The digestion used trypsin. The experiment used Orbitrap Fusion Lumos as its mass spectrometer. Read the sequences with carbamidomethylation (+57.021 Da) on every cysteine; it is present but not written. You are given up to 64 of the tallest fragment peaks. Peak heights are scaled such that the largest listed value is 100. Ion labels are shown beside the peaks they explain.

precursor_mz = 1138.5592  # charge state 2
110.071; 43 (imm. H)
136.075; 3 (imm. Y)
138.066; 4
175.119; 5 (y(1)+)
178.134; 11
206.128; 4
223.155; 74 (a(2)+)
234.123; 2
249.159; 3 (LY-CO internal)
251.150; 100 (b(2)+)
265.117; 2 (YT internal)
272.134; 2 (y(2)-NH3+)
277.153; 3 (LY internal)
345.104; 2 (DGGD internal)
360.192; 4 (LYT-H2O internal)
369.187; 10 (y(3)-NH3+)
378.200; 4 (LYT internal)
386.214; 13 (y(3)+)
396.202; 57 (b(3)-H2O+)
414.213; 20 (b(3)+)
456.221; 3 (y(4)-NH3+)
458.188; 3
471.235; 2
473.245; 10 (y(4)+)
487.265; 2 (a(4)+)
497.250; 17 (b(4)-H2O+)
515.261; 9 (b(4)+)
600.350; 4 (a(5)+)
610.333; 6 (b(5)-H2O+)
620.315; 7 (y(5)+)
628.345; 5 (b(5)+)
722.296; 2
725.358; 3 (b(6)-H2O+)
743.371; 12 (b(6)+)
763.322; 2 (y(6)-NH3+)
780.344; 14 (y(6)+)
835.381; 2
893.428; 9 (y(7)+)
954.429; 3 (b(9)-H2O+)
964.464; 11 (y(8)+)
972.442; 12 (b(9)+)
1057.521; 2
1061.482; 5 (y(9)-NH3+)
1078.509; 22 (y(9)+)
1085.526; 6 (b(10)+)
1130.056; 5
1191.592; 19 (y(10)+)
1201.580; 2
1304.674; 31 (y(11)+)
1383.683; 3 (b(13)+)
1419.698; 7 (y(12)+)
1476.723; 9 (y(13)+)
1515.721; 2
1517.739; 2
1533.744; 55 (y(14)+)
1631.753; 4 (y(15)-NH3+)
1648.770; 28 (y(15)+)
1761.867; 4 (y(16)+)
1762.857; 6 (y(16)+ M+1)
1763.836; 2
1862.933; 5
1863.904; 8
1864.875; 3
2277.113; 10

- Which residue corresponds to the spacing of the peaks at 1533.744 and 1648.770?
  gap=115.026; residue=aspartate (D); residue mass=115.027

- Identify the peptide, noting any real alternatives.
  HLYTLDGGDIINALCFSPNR
Confidence: 0.99

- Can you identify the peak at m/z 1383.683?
  Identity of m/z 1383.683: b(13)+ - the first 13 residues (HLYTLDGGDIINA), charge 1+.

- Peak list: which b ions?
  b2, b3, b4, b5, b6, b9, b10 and b13.

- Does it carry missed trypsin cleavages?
  None present.

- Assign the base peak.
  The peak at m/z 251.150 comes from b(2)+, that is, the first 2 residues (HL), charge 1+.